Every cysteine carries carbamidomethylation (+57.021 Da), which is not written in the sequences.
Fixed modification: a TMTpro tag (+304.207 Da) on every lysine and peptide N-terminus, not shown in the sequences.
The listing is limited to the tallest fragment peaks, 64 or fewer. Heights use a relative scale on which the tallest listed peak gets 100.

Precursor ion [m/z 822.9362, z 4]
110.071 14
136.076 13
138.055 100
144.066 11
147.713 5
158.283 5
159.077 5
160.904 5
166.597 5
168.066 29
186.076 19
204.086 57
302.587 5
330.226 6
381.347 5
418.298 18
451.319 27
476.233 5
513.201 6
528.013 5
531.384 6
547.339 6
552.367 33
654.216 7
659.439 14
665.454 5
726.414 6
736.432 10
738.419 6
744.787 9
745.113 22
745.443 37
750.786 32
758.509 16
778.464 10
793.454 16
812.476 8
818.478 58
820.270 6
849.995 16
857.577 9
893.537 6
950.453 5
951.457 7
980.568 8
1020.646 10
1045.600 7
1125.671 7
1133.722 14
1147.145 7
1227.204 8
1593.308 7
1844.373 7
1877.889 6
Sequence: LLQVVYLHSNNITK plus an N-glycan near 1038 Da; its composition is open
Assignment confidence: 0.90
Competing matches: nothing close
Precursor neutral mass: 3287.716 Da
Marked peaks: 110.071 -> immonium H, 136.076 -> immonium Y, 138.055 -> ox HexNAc fragment, 144.066 -> ox HexNAc fragment, 168.066 -> ox HexNAc-2H2O, 186.076 -> ox HexNAc-H2O, 204.086 -> ox HexNAc, 418.298 -> b1, 451.319 -> y1, 531.384 -> b2, 552.367 -> y2, 659.439 -> b3, 665.454 -> y3, 736.432 -> b10++, 738.419 -> y10-NH3++, 750.786 -> Y0+++, 758.509 -> b4, 793.454 -> b11++, 818.478 -> Y1+++, 849.995 -> b12++, 857.577 -> b5, 893.537 -> y5, 980.568 -> y6, 1020.646 -> b6, 1125.671 -> Y0++, 1133.722 -> b7, 1227.204 -> Y1++

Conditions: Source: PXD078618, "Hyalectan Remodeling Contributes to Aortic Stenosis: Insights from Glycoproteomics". The sample comes from Homo sapiens. The sample: material: aortic valve leaflet; extract: guanidine HCl extract, glycopeptide enriched (HILIC-Z); multiplexed groups: control valve, noncalcified and calcified regions of diseased valve, pooled reference. enzyme=trypsin. Fragment spectra were generated by HCD and measured on Orbitrap Ascend.